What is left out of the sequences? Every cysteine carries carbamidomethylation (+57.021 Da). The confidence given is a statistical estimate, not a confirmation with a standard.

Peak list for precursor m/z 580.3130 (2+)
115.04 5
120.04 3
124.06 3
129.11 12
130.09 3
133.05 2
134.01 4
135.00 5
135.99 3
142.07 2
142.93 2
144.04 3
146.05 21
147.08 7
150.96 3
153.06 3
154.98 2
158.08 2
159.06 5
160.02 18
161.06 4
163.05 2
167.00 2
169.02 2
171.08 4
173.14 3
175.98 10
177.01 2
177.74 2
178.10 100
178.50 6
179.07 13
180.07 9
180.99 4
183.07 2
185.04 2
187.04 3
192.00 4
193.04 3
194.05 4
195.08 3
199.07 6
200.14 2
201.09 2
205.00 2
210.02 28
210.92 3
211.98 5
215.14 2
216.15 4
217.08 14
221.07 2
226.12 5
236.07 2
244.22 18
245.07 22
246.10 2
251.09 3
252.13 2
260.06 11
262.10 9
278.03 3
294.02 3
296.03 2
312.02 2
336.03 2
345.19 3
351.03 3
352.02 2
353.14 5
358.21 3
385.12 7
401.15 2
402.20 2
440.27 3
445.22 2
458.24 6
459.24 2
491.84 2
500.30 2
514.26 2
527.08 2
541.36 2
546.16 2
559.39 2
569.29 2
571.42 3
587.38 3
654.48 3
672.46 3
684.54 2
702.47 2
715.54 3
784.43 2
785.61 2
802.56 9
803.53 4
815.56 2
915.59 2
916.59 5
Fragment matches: {"y2 +PK": 244.22, "y3 +T": 345.19, "y5 +EL": 587.38, "y6 +K": 715.54, "y7 +S": 802.56, "y8 +L": 915.59, "b2 +DE": 245.07, "b3 +L": 358.21, "b4 +S": 445.22, "b8": 916.59, "y1-18": 129.11, "y4-18": 440.27, "y7-18": 784.43, "a2": 217.08, "y7 13C": 803.53}
ID: DELSKELTPK - 0.99
Mass error: -1.5 ppm | Cleavages seen: 6 of 9 | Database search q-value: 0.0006 | Measured neutral mass: 1158.611 Da | Specificity: one end was not made by the enzyme | Order not shown by the fragments: D1-E2, E6-L7, P9-K10

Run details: The digestion used trypsin. Peptide fragmentation: HCD. Expect fragment mass errors of up to 0.5 m/z.